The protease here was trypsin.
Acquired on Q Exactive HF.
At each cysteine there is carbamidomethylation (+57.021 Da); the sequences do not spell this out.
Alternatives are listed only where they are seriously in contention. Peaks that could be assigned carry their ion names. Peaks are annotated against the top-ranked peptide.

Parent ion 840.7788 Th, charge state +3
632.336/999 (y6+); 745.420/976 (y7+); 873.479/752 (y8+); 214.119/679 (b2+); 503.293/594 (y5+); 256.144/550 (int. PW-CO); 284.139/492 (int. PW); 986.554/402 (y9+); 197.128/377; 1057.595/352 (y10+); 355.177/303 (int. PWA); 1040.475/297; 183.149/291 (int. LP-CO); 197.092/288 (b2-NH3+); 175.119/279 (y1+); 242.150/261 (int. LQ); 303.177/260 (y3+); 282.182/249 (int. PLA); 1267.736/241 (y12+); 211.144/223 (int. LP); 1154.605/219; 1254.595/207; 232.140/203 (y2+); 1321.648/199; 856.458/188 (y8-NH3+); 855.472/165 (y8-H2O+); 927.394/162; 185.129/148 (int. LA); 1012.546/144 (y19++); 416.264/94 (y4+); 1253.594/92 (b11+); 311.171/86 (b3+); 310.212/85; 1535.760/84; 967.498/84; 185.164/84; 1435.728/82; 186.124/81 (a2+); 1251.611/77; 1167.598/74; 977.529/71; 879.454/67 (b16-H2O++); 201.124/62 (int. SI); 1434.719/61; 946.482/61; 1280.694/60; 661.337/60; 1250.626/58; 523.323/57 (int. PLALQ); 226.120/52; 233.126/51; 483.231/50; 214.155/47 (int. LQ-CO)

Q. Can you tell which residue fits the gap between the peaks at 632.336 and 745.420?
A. The gap equals 113.084 and corresponds to leucine or isoleucine (L/I), which has a residue mass of 113.084.

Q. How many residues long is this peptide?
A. Length: 23 residues.

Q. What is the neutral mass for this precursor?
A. In daltons, 2519.315, from (m/z − 1.00728) × 3.

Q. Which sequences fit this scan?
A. VNPWAGEDRDLPLALQIESIAGR - 0.99

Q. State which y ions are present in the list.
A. y1, y2, y3, y4, y5, y6, y7, y8, y9, y10, y12 and y19.

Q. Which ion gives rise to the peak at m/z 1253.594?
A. That's b11+ at m/z 1253.594, in other words the first 11 residues (VNPWAGEDRDL), charge 1+.

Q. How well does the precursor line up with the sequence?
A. Computed m/z 840.7784, giving +0.5 ppm error.

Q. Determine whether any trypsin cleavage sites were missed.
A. Yes, 1; the enzyme did not cut after R9.